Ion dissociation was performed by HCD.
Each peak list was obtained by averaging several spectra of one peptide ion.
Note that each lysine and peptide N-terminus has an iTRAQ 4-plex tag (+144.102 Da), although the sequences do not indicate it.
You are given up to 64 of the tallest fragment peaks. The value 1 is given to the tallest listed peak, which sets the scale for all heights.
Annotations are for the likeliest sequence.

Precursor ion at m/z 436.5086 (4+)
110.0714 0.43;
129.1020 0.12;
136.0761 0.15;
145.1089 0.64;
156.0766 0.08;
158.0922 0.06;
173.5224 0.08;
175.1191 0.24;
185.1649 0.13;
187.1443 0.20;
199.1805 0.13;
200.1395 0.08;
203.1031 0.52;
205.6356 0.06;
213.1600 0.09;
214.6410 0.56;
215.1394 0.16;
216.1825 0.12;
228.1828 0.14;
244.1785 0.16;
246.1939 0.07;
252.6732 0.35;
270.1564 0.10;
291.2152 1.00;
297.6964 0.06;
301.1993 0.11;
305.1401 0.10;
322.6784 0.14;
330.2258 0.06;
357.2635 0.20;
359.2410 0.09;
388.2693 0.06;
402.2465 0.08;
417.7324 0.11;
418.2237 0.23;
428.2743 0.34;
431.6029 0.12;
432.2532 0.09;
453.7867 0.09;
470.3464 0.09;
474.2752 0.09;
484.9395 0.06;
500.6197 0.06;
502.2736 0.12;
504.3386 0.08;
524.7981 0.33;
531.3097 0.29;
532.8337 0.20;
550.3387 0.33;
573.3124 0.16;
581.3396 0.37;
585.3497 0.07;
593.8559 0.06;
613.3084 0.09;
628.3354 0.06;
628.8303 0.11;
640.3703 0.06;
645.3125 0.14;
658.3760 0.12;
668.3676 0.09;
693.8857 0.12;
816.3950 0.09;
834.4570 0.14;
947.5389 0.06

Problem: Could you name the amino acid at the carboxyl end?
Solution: K, lysine.

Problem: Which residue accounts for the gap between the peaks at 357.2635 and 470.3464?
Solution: Gap 113.0829: leucine or isoleucine (L/I), residue mass 113.0841.

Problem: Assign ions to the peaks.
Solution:
- y1, 291.2152
- whole tag, 145.1089
- y2(2+), 214.6410
- immonium H, 110.0714
- y2, 428.2743
- b8(2+), 550.3387
- b2, 357.2635
- y2(2+) 13C, 215.1394
- y8(2+), 573.3124
- b1, 244.1785
- y4(2+), 322.6784
- b10(2+), 658.3760
- y10(2+), 693.8857
- a1, 216.1825
- internal GKGD, 502.2736
- y9-NH3(2+), 628.8303
- y3-H2O(2+), 270.1564
- b3, 470.3464
- p-NH3(4+), 432.2532
- y6, 816.3950
- y11(3+), 500.6197
- internal GK, 330.2258
- y9-H2O(2+), 628.3354
- b11(3+), 484.9395
- b9(2+), 593.8559

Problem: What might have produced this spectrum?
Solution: {"VLLQGKGDSEHK": "99%"}

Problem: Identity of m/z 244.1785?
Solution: The signal at m/z 244.1785 corresponds to b1, namely the first residue (V), charge 1+.